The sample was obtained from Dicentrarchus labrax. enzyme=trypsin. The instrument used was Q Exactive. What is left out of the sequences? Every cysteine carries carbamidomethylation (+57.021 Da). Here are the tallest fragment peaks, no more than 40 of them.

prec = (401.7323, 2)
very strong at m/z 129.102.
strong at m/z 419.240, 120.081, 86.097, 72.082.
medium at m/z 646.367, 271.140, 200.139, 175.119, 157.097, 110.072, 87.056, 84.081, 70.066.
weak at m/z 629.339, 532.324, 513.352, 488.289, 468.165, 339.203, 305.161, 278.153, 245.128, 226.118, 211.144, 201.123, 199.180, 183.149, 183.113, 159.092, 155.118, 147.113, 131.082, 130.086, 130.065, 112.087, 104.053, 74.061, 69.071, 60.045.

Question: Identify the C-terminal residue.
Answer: Arginine, R.

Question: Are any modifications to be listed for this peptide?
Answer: None to report.

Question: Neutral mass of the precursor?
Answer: Mass (neutral) 801.450 Da, computed as (m/z − 1.00728) × 2.

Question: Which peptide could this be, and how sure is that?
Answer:
1) GVNIPFR (0.95)

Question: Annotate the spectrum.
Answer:
175.119: y1
419.240: y3
532.324: y4
646.367: y5
157.097: b2
271.140: b3
305.161: y2-17
629.339: y5-17
129.102: a2
183.149: int(IP-28)
211.144: int(IP)
245.128: int(PF)
70.066: immonium P
72.082: immonium V
86.097: immonium L/I
87.056: immonium N
112.087: immonium R-17
120.081: immonium F

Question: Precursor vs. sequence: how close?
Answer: The calculated m/z comes out at 401.7321, for an error of +0.4 ppm.

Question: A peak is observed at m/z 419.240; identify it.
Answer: Peak at m/z 419.240, assigned y3: the last 3 residues (PFR), charge 1+.